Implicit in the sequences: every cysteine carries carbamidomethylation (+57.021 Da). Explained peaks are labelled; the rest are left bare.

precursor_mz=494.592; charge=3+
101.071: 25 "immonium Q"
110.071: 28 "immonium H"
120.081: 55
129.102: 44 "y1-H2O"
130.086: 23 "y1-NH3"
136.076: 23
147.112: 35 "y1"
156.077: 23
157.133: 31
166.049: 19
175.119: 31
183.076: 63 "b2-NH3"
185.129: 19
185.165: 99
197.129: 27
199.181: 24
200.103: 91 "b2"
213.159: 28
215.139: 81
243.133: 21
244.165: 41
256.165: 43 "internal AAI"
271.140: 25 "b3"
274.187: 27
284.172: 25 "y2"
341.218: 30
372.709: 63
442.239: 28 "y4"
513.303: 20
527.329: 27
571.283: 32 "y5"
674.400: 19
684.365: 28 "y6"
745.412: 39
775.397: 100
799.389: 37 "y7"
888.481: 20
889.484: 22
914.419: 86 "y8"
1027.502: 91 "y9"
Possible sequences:
1) AQAAILDDLEGTHK 99%
Elemental formula: C63H104N18O23
Calculated mass: 1480.7522 Da
Intensity explained: 44%
Backbone bonds with an ion: 10 of 13
Protein match: Probable ribonucleotide transport ATP-binding protein mkl (mkl, P9WQL5)
Location: 338-351
Stretches of unproven order: A1-Q2, A4-I5, G11-T12

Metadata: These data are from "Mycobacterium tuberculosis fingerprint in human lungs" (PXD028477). Species listed for the study: Homo sapiens and Mycobacterium tuberculosis H37Rv. Recorded for this sample: material: exhaled breath condensate; extract: total protein, trypsin digest. Proteins were digested with trypsin. Spectra were acquired on Q Exactive HF-X.